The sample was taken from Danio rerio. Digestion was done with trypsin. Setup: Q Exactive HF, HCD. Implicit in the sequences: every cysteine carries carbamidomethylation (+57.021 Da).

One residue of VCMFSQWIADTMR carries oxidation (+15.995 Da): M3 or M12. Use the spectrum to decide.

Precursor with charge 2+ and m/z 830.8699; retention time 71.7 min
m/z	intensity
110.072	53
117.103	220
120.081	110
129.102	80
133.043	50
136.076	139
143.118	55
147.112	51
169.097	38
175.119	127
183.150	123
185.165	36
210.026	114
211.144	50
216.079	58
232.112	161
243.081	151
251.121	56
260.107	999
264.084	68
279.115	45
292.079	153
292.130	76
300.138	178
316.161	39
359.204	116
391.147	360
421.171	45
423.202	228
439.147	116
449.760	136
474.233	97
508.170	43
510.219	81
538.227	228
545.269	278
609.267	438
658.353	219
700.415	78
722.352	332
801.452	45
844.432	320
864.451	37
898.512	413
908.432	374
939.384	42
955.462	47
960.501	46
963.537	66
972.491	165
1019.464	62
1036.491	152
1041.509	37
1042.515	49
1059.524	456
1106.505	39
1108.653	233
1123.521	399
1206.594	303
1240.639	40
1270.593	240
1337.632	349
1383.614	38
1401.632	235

The location is M12: VCMFSQWIADTM[Oxidation]R. b(3) at 391.147, y(5) at 609.267 and y(7) at 908.432: consistent with M12, not with M3.

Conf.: confident
Fragment annotation: 120.081 [immonium F]; 133.043 [immonium C(cam)]; 175.119 [y(1)]; 232.112 [a(2)]; 251.121 [internal-MF-CO]; 260.107 [b(2)]; 264.084 [internal-CM-CO]; 279.115 [internal-MF]; 292.079 [internal-CM]; 359.204 [y(3)-CH4SO]; 391.147 [b(3)]; 423.202 [y(3)]; 439.147 [internal-CMF]; 474.233 [y(4)-CH4SO]; 538.227 [y(4)]; 545.269 [y(5)-CH4SO]; 609.267 [y(5)]; 658.353 [y(6)-CH4SO]; 722.352 [y(6)]; 844.432 [y(7)-CH4SO]; 908.432 [y(7)]; 939.384 [b(7)]; 972.491 [y(8)-CH4SO]; 1019.464 [y(8)-NH3]; 1036.491 [y(8)]; 1059.524 [y(9)-CH4SO]; 1106.505 [y(9)-NH3]; 1206.594 [y(10)-CH4SO]; 1270.593 [y(10)]; 1337.632 [y(11)-CH4SO]; 1383.614 [y(11)-H2O]; 1401.632 [y(11)]